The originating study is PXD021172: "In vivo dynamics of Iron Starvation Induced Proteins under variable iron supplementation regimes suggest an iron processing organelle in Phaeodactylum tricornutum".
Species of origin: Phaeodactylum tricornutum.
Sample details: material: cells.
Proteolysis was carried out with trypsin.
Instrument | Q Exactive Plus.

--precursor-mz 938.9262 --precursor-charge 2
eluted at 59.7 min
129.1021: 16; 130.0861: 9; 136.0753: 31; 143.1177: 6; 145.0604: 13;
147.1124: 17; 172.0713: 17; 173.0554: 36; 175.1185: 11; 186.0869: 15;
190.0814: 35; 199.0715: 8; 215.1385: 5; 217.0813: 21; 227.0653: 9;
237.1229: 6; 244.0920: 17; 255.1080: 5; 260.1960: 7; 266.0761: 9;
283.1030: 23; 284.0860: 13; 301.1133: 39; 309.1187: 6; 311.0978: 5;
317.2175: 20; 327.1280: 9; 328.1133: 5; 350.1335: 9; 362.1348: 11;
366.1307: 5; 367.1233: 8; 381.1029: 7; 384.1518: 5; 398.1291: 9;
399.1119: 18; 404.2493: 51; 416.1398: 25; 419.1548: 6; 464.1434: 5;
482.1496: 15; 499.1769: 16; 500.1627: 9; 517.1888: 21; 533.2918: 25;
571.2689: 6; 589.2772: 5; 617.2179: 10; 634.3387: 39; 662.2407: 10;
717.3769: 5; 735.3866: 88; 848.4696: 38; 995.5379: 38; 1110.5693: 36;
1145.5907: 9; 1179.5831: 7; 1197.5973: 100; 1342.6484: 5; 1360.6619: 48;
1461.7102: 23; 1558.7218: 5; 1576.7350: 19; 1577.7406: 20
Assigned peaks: 147.1124 is y1 | 260.1960 is y2 | 317.2175 is y3 | 404.2493 is y4 | 533.2918 is y5 | 634.3387 is y6 | 735.3866 is y7 | 848.4696 is y8 | 995.5379 is y9 | 1110.5693 is y10 | 1197.5973 is y11 | 1360.6619 is y12 | 1461.7102 is y13 | 1576.7350 is y14 | 173.0554 is b2 | 301.1133 is b3 | 416.1398 is b4 | 517.1888 is b5 | 129.1021 is y1-H2O | 130.0861 is y1-NH3 | 717.3769 is y7-H2O | 1179.5831 is y11-H2O | 1342.6484 is y12-H2O | 1558.7218 is y14-H2O | 283.1030 is b3-H2O | 284.0860 is b3-NH3 | 398.1291 is b4-H2O | 399.1119 is b4-NH3 | 499.1769 is b5-H2O | 500.1627 is b5-NH3 | 662.2407 is b6-H2O | 145.0604 is a2 | 186.0869 is internal GQ | 199.0715 is internal DT-H2O | 215.1385 is internal IT | 217.0813 is internal DT | 244.0920 is internal QD | 350.1335 is internal SDF | 366.1307 is internal YSD | 136.0753 is immonium Y | 1577.7406 is y14 M+1
Rank 1: DGQDTYSDFITTESGLK
Conf.: high, 99%
Molecular formula: C80H121N19O33; Theoretical neutral mass: 1875.8374 Da; Error: +0.2 ppm; Taxon: Phaeodactylum tricornutum; Peptide ends: one end was not made by the enzyme